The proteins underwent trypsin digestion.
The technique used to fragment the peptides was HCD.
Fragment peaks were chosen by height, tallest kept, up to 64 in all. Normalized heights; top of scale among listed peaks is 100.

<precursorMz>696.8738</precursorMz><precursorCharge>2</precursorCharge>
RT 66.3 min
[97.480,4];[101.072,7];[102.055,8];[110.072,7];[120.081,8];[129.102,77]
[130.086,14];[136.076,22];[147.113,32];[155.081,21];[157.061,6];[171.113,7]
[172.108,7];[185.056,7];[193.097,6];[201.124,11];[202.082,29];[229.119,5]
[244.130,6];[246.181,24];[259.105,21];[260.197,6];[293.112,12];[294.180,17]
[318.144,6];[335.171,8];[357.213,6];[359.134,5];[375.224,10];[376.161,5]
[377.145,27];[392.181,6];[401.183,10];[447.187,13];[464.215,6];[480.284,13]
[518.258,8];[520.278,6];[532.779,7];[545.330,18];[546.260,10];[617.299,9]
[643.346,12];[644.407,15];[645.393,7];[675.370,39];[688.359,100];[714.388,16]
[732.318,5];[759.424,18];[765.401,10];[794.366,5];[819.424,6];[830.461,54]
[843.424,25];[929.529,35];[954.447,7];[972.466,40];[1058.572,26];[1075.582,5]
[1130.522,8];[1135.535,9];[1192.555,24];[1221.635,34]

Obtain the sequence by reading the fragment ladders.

The precursor appears at m/z 696.8738 with charge 2+; its neutral mass is 1391.733 Da.

We read the y series from the C-terminus, starting from water plus a proton (19.018):
y1 147.113: +128.095 = K
y2 246.181: +99.068 = V
y3 375.224: +129.043 = E
y5 545.330: +170.106 = possibly A + V, or G + L/I (order not shown)
y7 759.424: +214.094 = possibly D + V (order not shown)
y8 830.461: +71.037 = A
y9 929.529: +99.068 = V
y10 1058.572: +129.043 = E
y11 1221.635: +163.063 = Y
Difference between MH+ and the last y ion: 171.11 = K with the terminal +43.01

b series, read from the N-terminus, starting from a proton (1.007):
b1 172.108: +171.101 = K with the terminal +43.01
b2 335.171: +163.063 = Y
b3 464.215: +129.044 = E

From these steps alone: (+43.01)-KYEVA(214.094 Da)(170.106 Da)EVK.

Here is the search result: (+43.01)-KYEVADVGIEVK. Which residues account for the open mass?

Gap 214.094 -> DV (214.095)
Gap 170.106 -> GI (170.106)
Its calculated mass is 1391.730 Da, and the precursor gives 1391.733.

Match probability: 99%
Annotation: imm(E) = 102.055, y(1)-H2O = 129.102, y(1)-NH3 = 130.086, imm(Y) = 136.076, y(1) = 147.113, internal VA = 171.113, b(1) = 172.108, internal EV-CO = 201.124, internal EV = 229.119, y(2) = 246.181, internal YE = 293.112, b(2)-NH3 = 318.144, b(2) = 335.171, y(3)-H2O = 357.213, y(3) = 375.224, internal YEV = 392.181, b(3)-NH3 = 447.187, b(3) = 464.215, y(5) = 545.330, b(4)-NH3 = 546.260, b(5)-NH3 = 617.299, p-NH3++ = 688.359, b(6)-NH3 = 732.318, y(7) = 759.424, y(8) = 830.461, y(9) = 929.529, y(10) = 1058.572, y(11) = 1221.635